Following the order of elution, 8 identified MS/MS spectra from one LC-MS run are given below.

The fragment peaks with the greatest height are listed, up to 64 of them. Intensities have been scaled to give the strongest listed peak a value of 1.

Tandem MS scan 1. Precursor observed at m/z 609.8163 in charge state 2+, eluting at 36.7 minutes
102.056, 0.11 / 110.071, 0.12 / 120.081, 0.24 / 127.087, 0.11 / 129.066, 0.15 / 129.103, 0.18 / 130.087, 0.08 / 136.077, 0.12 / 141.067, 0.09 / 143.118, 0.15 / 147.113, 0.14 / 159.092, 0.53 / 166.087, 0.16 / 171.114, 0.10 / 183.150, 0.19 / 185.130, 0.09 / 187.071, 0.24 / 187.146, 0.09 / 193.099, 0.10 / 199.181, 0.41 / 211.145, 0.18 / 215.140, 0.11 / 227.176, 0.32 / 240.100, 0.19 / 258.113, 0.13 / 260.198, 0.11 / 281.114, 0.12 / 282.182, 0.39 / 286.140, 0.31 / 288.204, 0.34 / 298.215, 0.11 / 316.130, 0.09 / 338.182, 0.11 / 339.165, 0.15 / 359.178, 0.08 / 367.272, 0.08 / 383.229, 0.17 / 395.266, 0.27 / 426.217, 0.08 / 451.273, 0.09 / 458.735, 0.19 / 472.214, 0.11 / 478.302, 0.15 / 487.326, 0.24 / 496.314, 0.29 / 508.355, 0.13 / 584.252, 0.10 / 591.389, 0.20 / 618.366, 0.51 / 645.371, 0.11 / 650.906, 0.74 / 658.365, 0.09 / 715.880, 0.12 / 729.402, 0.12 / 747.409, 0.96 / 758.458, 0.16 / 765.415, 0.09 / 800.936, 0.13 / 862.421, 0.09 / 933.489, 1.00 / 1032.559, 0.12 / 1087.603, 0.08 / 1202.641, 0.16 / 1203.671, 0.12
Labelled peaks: 147.113 (y1) | 260.198 (y2) | 487.326 (y5) | 618.366 (y6) | 747.409 (y7) | 933.489 (y8) | 1032.559 (y9) | 187.071 (b2) | 286.140 (b3) | 129.103 (y1-H2O) | 130.087 (y1-NH3) | 729.402 (y7-H2O) | 458.735 (y8-NH3 2+) | 359.178 (internal MGGL) | 102.056 (Imm-E) | 159.092 (Imm-W)
Best hit: ADVWEMGGLIK
Assignment confidence: 99%
Competing matches: none in contention
Monoisotopic mass: 1217.6114 Da
From protein: NADH-quinone oxidoreductase subunit L (SAMN02745219_02987, A0A1M6KW67)
Probably mixed in: LLAVDLDDTLLDKNLR/3 at m/z 609.68, with 227.176 (b2) | 288.204 (y2) | 298.215 (b3) | 645.371 (y5) | 758.458 (y6) | 1202.641 (y10)

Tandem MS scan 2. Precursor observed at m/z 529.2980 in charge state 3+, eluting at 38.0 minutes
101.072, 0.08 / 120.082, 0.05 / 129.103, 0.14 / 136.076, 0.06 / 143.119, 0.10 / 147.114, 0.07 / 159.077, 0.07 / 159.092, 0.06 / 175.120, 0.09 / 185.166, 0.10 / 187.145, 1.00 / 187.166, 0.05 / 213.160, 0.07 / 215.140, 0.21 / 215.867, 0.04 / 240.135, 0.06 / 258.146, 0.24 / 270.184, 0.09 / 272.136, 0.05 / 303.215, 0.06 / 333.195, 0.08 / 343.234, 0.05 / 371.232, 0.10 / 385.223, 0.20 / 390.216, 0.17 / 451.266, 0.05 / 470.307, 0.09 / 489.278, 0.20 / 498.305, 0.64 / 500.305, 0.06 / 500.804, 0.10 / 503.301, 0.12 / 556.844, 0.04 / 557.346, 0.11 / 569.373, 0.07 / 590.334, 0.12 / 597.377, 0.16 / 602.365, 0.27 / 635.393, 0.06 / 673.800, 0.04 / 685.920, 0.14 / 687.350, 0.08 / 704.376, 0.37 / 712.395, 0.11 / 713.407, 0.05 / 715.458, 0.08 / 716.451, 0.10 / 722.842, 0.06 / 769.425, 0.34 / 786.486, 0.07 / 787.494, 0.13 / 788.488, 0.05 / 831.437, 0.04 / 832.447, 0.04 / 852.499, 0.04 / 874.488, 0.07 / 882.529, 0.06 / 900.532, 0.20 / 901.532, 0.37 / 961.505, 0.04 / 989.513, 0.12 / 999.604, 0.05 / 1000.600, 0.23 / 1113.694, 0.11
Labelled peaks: 147.114 (y1) | 333.195 (y2) | 390.216 (y3) | 503.301 (y4) | 590.334 (y5) | 704.376 (y6) | 874.488 (y8) | 989.513 (y9) | 272.136 (b2) | 385.223 (b3) | 498.305 (b4) | 597.377 (b5) | 769.425 (b7) | 129.103 (y1-H2O) | 687.350 (y6-NH3) | 240.135 (internal SLG-H2O) | 258.146 (internal SLG) | 159.092 (Imm-W)
Best hit: RDILVDGLNSLGWK
Assignment confidence: 99%
Competing matches: none in contention
Monoisotopic mass: 1584.8624 Da
From protein: LL-diaminopimelate aminotransferase (dapL, A0A1M6BR64)
Probably mixed in: TLTGVLVNAIIGEKR/3 at m/z 528.66, with 175.120 (y1) | 215.140 (b2) | 303.215 (y2) | 489.278 (y4) | 602.365 (y5) | 786.486 (y7) | 900.532 (y8) | 999.604 (y9)

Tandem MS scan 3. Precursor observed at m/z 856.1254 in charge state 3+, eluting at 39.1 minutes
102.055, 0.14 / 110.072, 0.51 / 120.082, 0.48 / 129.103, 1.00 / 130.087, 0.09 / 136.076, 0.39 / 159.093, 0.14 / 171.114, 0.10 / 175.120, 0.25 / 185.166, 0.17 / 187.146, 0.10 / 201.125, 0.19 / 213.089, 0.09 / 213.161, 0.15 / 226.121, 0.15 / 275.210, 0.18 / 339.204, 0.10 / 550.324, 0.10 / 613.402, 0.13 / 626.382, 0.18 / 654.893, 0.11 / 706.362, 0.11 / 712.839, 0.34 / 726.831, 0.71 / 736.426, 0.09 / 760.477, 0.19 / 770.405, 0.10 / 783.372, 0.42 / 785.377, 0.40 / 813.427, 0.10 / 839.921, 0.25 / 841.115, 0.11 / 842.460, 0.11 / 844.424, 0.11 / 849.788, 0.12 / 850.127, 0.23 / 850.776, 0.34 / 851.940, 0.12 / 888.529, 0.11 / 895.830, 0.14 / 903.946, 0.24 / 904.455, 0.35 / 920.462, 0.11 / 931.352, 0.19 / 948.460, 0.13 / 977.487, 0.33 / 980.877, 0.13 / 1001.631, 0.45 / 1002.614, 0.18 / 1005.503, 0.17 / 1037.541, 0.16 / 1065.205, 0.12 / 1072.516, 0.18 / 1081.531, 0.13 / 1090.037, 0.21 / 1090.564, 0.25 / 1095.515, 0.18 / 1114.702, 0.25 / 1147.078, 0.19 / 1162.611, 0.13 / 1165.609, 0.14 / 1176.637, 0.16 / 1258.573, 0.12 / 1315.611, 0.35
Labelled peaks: 275.210 (y2) | 613.402 (y5) | 760.477 (y6) | 888.529 (y7) | 1001.631 (y8) | 1114.702 (y9) | 626.382 (y10 2+) | 654.893 (y11 2+) | 736.426 (y12 2+) | 785.377 (b7) | 948.460 (b8) | 1095.515 (b9) | 1258.573 (b10) | 1315.611 (b11) | 726.831 (b12 2+) | 783.372 (b13 2+) | 839.921 (b14 2+) | 903.946 (b15 2+) | 977.487 (b16 2+) | 1090.037 (b18 2+) | 129.103 (y1-H2O) | 130.087 (y1-NH3) | 1081.531 (b18-NH3 2+) | 102.055 (a1) | 850.127 (precursor-H2O 3+) | 226.121 (internal PQ) | 339.204 (internal PQL) | 110.072 (Imm-H) | 120.082 (Imm-F) | 136.076 (Imm-Y) | 904.455 (b15 2+ isotope)
Best hit: EADRVVDYFYGHILQFPQLKK
Assignment confidence: 99%
Competing matches: none in contention
Monoisotopic mass: 2565.3380 Da
From protein: Methyl-accepting chemotaxis protein (MCP) signalling domain-containing protein (SAMN02745219_00169, A0A1M6AJB6)

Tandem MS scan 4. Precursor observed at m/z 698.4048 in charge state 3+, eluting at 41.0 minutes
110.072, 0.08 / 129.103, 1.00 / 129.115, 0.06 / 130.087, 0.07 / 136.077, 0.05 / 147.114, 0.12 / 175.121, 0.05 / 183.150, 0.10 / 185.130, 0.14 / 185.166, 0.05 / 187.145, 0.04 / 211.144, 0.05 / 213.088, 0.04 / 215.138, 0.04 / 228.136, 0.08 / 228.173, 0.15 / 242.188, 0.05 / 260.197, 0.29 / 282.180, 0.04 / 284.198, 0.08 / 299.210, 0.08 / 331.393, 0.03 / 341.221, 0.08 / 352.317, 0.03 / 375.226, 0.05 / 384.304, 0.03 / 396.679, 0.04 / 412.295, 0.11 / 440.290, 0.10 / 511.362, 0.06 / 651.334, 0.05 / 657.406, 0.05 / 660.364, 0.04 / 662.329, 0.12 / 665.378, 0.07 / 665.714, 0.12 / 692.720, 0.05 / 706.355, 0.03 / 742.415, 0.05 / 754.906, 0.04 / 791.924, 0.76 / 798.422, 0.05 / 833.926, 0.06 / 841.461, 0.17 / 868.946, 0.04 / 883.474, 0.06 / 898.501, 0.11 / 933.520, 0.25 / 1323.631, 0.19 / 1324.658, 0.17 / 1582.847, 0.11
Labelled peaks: 147.114 (y1) | 260.197 (y2) | 375.226 (y3) | 651.334 (y10 2+) | 1582.847 (y13) | 791.924 (y13 2+) | 841.461 (y14 2+) | 933.520 (y16 2+) | 665.378 (y17 3+) | 228.173 (b2) | 299.210 (b3) | 412.295 (b4) | 511.362 (b5) | 129.103 (y1-H2O) | 130.087 (y1-NH3) | 242.188 (y2-H2O) | 211.144 (b2-NH3) | 282.180 (b3-NH3) | 185.130 (internal AL) | 284.198 (internal ALV) | 129.115 (Imm-R) | 136.077 (Imm-Y) | 665.714 (y17 3+ isotope)
Best hit: VKALVPLAEMYRYAIDLK
Assignment confidence: 90%
Competing matches: none in contention
Monoisotopic mass: 2092.1755 Da
From protein: Elongation factor G (SAMN02745219_00901, A0A1M6DGA6)

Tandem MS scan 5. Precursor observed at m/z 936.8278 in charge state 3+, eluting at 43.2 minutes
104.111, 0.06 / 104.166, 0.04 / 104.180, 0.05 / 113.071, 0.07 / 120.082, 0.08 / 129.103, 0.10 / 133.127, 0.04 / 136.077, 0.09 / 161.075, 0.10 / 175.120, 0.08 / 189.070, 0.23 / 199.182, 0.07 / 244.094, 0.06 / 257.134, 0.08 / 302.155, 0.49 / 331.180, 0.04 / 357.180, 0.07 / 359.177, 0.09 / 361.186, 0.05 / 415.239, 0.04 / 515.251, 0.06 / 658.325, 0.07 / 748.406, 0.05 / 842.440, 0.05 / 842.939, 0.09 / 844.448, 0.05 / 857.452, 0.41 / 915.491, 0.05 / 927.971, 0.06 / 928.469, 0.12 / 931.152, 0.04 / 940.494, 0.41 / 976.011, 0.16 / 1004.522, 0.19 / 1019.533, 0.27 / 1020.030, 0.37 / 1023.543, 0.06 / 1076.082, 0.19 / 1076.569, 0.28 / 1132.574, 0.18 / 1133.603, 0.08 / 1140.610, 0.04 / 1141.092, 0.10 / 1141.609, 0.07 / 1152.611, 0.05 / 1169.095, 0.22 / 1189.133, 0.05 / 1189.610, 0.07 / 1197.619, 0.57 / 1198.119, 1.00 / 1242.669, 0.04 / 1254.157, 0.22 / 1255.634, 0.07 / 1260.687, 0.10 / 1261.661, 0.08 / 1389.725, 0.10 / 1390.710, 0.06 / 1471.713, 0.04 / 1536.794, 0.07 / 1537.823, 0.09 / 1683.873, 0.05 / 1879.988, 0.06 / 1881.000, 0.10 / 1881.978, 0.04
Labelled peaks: 175.120 (y1) | 361.186 (y3) | 857.452 (y8) | 1004.522 (y9) | 1132.574 (y10) | 1260.687 (y11) | 1389.725 (y12) | 1536.794 (y13) | 1683.873 (y14) | 842.440 (y14 2+) | 1879.988 (y16) | 940.494 (y16 2+) | 976.011 (y17 2+) | 1019.533 (y18 2+) | 1076.082 (y19 2+) | 1140.610 (y20 2+) | 1169.095 (y21 2+) | 1197.619 (y22 2+) | 1254.157 (y23 2+) | 189.070 (b2) | 302.155 (b3) | 415.239 (b4) | 658.325 (b7) | 1242.669 (y11-H2O) | 161.075 (a2) | 931.152 (precursor-NH3 3+) | 244.094 (internal GGE) | 357.180 (internal LGGE) | 748.406 (internal PVFFEK) | 120.082 (Imm-F) | 842.939 (y14 2+ isotope) | 1020.030 (y18 2+ isotope) | 1198.119 (y22 2+ isotope) | 1881.000 (y16 isotope)
Best hit: GMILGGELSAPVFFEKQFPSQAIGER
Assignment confidence: 90%
Competing matches: none in contention
Monoisotopic mass: 2807.4316 Da
From protein: Carbon-nitrogen hydrolase (SAMN02745219_00130, A0A1M6AGE3)

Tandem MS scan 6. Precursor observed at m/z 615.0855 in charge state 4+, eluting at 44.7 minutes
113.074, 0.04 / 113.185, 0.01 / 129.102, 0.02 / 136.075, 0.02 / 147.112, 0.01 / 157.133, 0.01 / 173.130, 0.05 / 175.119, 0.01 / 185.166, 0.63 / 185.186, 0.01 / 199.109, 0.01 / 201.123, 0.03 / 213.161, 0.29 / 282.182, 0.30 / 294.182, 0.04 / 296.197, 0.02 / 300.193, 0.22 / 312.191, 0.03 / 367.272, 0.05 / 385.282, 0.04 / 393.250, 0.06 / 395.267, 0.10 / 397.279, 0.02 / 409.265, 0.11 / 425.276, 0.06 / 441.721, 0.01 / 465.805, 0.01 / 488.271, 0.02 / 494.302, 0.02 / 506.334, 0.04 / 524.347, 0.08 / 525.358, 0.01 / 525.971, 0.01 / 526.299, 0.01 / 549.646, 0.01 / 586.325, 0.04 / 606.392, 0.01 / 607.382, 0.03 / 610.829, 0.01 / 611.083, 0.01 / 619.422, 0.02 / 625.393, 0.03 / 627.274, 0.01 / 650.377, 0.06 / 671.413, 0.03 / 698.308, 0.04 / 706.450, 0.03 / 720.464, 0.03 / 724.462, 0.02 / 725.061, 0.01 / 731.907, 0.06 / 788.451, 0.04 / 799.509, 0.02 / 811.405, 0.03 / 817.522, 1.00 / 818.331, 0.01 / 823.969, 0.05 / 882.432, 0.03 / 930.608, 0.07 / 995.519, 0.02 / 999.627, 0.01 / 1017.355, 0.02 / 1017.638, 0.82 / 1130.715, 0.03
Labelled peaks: 175.119 (y1) | 586.325 (y10 2+) | 650.377 (y11 2+) | 731.907 (y12 2+) | 488.271 (y12 3+) | 788.451 (y13 2+) | 525.971 (y13 3+) | 823.969 (y14 2+) | 549.646 (y14 3+) | 627.274 (b5) | 698.308 (b6) | 811.405 (b7) | 882.432 (b8) | 441.721 (b8 2+) | 995.519 (b9) | 610.829 (precursor-NH3 4+) | 136.075 (Imm-Y) | 611.083 (precursor-NH3 4+ isotope)
Best hit: ERPEDAIALYKELVEEAIGRR
Assignment confidence: 90%
Competing matches: none in contention
Monoisotopic mass: 2456.3023 Da
From protein: SWIM-type domain-containing protein (GFC01_03715, A0A6N7IP61)
Probably mixed in: VISIPTLIVFK/2 at m/z 615.40, with 147.112 (y1) | 213.161 (b2) | 294.182 (y2) | 300.193 (b3) | 393.250 (y3) | 506.334 (y4) | 619.422 (y5) | 720.464 (y6) | 724.462 (b7) | 817.522 (y7) | 930.608 (y8) | 1017.638 (y9) | 1130.715 (y10)

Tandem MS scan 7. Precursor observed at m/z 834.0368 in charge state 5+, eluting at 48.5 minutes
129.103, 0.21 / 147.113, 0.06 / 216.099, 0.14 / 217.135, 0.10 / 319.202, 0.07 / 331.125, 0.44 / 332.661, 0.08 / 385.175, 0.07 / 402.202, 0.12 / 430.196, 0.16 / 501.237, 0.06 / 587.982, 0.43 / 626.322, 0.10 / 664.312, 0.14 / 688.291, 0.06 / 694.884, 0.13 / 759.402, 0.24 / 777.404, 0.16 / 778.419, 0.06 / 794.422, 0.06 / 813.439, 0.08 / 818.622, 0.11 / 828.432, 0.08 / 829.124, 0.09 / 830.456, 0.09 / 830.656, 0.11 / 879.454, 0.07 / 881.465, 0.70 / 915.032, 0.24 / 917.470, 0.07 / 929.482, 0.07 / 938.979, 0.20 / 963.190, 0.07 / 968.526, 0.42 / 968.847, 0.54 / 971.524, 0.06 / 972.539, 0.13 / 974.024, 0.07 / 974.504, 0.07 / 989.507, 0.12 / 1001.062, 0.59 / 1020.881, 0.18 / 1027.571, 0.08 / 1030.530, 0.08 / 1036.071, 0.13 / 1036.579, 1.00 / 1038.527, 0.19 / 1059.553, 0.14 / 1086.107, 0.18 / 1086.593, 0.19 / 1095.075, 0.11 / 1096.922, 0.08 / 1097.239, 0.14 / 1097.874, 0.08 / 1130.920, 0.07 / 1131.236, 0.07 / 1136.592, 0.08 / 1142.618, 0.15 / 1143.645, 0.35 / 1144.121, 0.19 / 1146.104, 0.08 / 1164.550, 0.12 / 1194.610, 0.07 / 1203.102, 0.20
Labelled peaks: 147.113 (y1) | 319.202 (y3) | 694.884 (y13 2+) | 759.402 (y14 2+) | 881.465 (y16 2+) | 587.982 (y16 3+) | 938.979 (y17 2+) | 626.322 (y17 3+) | 989.507 (y18 2+) | 778.419 (y21 3+) | 968.526 (y26 3+) | 664.312 (b6) | 332.661 (b6 2+) | 777.404 (b7) | 1164.550 (b11) | 917.470 (b17 2+) | 1038.527 (b19 2+) | 1095.075 (b20 2+) | 1203.102 (b22 2+) | 129.103 (y1-H2O) | 1136.592 (b21-H2O 2+) | 1194.610 (b22-NH3 2+) | 331.125 (internal TND)
Best hit: KFGSPM[+15.9949]ITNDGVTIAREIELTDPFENMGAQLVKEVATK
Assignment confidence: 90%
Competing matches: none in contention
Monoisotopic mass: 4165.1075 Da
From protein: Chaperonin GroEL (groEL, A0A1M6E6S5)

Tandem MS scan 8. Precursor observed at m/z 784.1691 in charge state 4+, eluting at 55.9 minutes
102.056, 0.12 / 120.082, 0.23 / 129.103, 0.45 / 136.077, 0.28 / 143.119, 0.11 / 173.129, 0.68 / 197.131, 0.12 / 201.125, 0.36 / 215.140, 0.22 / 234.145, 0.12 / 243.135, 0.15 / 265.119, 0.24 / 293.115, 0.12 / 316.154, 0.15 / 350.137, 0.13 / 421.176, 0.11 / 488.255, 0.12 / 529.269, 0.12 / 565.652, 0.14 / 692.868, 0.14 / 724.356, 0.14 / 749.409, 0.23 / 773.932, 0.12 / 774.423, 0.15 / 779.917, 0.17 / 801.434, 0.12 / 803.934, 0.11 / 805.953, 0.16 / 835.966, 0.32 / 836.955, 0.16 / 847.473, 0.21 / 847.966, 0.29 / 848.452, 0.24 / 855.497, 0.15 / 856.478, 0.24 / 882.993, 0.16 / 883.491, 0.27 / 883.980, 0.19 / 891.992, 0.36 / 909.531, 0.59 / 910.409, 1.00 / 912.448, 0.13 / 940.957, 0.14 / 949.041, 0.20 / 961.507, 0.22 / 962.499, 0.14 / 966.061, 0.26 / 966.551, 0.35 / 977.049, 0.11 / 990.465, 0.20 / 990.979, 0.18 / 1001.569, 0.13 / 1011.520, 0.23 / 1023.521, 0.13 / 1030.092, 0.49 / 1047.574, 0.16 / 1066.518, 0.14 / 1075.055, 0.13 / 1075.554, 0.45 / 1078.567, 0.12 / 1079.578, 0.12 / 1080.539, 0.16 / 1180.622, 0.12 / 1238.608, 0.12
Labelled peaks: 234.145 (y2) | 724.356 (y6) | 910.409 (y8) | 488.255 (b4) | 692.868 (b12 2+) | 749.409 (b13 2+) | 805.953 (b14 2+) | 856.478 (b15 2+) | 891.992 (b16 2+) | 977.049 (b18 2+) | 129.103 (y1-H2O) | 847.473 (b15-H2O 2+) | 847.966 (b15-NH3 2+) | 882.993 (b16-H2O 2+) | 1047.574 (b20-NH3 2+) | 779.917 (precursor-NH3 4+) | 316.154 (internal DLS) | 102.056 (Imm-E) | 120.082 (Imm-F) | 883.491 (b16-H2O 2+ isotope)
Best hit: MDKILANEEIRALITALGTGIGEDFDLSK
Assignment confidence: 90%
Competing matches: none in contention
Monoisotopic mass: 3132.6377 Da
From protein: DNA gyrase subunit B (gyrB, A0A1M6D121)

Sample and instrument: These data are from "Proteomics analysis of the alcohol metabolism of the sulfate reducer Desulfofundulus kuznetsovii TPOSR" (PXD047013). The sample derives from Desulfofundulus sp. TPOSR. Cell pellets sonicated in Tris-HCl, reduced (DTT), denatured (urea), alkylated (acrylamide), protein aggregation capture on magnetic beads, trypsin digestion, C8 cleanup; nanoLC C18 50 min gradient, Orbitrap Exploris 480 MS/MS, label-free quantification. Conditions of this sample: strain: TPOSR (DSM 110707); genome: GCF_011393055.1; material: cells; treatment: lactate (20 mM) as electron donor; time: mid-exponential phase. Proteins were proteolysed with trypsin. Spectra from Orbitrap Exploris 480, fragmentation method HCD.